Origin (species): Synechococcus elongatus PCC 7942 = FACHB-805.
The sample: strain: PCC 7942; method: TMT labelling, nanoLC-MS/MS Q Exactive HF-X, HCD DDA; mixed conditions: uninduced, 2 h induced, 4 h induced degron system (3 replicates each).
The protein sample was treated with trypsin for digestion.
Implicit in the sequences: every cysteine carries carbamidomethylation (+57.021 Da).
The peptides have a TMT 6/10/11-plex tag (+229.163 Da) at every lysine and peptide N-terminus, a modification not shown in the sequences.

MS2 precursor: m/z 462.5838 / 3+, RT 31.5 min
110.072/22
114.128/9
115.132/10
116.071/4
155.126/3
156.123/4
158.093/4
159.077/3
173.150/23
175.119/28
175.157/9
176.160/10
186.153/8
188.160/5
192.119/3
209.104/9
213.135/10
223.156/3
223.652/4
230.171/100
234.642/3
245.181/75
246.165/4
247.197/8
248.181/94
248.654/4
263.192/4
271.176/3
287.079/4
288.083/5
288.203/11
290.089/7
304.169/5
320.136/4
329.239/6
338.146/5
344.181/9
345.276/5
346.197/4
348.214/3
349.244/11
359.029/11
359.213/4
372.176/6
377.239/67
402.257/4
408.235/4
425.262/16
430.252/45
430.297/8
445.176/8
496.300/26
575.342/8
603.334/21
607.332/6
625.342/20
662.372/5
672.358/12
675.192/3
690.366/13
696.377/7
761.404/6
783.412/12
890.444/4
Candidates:
1) FPESAEAHIR (very high)
Modifications: only the fixed ones; Theoretical neutral mass: 1384.7302 Da; Backbone bonds with an ion: 8 of 9; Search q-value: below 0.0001
Explained peaks:
175.12 y1
288.20 y2
425.26 y3
213.14 y3²⁺
496.30 y4
248.65 y4²⁺
625.34 y5
696.38 y6
783.41 y7
377.24 b1
603.33 b3
690.37 b4
761.40 b5
890.44 b6
158.09 y1-NH3
271.18 y2-NH3
408.24 y3-NH3
607.33 y5-H2O
304.17 y5-H2O²⁺
672.36 b4-H2O
349.24 a1
575.34 a3
662.37 a4
320.14 internal EAH-H2O
338.15 internal EAH
110.07 imm H
230.17 intact tag